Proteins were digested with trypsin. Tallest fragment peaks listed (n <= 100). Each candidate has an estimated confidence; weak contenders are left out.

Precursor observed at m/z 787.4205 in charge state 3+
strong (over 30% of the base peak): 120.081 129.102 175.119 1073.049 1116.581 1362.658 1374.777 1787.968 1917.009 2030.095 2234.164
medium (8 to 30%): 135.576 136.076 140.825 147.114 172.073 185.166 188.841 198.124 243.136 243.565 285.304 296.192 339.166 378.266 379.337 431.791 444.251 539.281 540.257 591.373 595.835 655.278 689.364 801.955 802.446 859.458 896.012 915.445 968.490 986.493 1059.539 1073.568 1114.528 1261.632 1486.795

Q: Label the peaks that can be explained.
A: 175.119 (y1+ +R); 591.373 (y4+ +FLR); 296.192 (y4++); 539.281 (y8++); 595.835 (y9++ +I); 1374.777 (y11+ +AL); 801.955 (y13++ +VE); 1787.968 (y15+ +AN); 1917.009 (y16+ +E); 2030.095 (y17+ +L); 1073.049 (y18++ +D); 1116.581 (y19++ +S); 444.251 (b4+); 986.493 (b9+); 689.364 (y5-NH3+); 802.446 (y6-NH3+); 1059.539 (y8-H2O+); 1486.795 (y12-NH3+); 198.124 (b2-H2O+); 243.136 (internal LE); 120.081 (F immonium)

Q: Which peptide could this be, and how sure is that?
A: KSDLEANVEALIQ(deam)EIDFLRR [95%]

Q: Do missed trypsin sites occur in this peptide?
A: 2, namely after K1 and R19.

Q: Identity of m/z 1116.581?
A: What appears at m/z 1116.581 is y19++, namely the last 19 residues (SDLEANVEALIQEIDFLRR), charge 2+.

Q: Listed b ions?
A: b4 and b9.